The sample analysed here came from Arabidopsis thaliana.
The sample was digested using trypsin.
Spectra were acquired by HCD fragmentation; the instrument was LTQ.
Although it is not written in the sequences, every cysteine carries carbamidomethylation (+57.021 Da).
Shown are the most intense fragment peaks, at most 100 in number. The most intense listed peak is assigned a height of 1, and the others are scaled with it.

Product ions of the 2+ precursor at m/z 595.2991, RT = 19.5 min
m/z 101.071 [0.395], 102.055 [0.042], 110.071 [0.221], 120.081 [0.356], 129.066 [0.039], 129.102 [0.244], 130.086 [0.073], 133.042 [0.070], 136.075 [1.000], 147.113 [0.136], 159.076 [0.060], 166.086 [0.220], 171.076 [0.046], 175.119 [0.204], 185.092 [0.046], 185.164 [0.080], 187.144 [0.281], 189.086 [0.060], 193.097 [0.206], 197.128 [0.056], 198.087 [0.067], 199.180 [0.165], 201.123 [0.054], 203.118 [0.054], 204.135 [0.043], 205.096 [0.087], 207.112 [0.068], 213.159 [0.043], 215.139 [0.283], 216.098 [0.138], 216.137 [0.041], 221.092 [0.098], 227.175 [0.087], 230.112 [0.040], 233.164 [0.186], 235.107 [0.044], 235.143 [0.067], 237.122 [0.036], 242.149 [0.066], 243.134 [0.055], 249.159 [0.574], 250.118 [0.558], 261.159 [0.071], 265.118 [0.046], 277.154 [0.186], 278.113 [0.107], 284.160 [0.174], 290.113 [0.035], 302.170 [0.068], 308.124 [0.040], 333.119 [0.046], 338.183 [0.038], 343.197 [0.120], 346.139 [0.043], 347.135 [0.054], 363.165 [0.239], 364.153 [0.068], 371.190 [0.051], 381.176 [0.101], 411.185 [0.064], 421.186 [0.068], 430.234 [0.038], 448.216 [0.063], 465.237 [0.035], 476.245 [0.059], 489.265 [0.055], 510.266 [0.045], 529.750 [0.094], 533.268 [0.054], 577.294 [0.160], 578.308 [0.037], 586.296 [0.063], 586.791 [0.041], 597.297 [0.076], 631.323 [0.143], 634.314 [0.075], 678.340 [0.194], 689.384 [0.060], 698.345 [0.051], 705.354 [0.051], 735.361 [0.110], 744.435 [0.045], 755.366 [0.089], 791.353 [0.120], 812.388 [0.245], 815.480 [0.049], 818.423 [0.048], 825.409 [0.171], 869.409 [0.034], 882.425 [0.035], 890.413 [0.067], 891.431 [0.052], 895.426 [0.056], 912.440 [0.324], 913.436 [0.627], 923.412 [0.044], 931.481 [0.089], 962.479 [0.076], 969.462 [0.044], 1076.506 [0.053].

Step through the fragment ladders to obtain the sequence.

Precursor m/z 595.2991 at 2+ works out to 1188.584 Da neutral mass.

For the y series, read from the C-terminus and start from water plus a proton (19.018):
y1 175.119: +156.101 = R
y(n) 510.266: +335.147 = a stretch that the mass alone does not identify
y(n) 597.297: +87.031 = S
y(n) 698.345: +101.048 = T
y(n) 755.366: +57.021 = G
y(n) 812.388: +57.022 = G
y(n) 913.436: +101.048 = T
y(n) 1076.506: +163.070 = Y
What is left from the last y ion to MH+: 113.08 = L/I

That gives LYTGGTS<gap 335.147>R; these steps do not settle the rest. Read L as L or I.

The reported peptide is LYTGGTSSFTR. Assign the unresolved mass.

SFT weighs 335.148, for the gap of 335.147.
Its calculated mass is 1188.578 Da, and the precursor gives 1188.584.

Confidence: 99%
Matched peaks:
y1: 175.119
y4: 510.266
y5: 597.297
y6: 698.345
y7: 755.366
y8: 812.388
y9: 913.436
y10: 1076.506
b2: 277.154
y9-H2O: 895.426
y9-H2O^2+: 448.216
y10-H2O^2+: 529.750
a2: 249.159
int TGG-H2O: 198.087
int TGG: 216.098
immonium F: 120.081
immonium Y: 136.075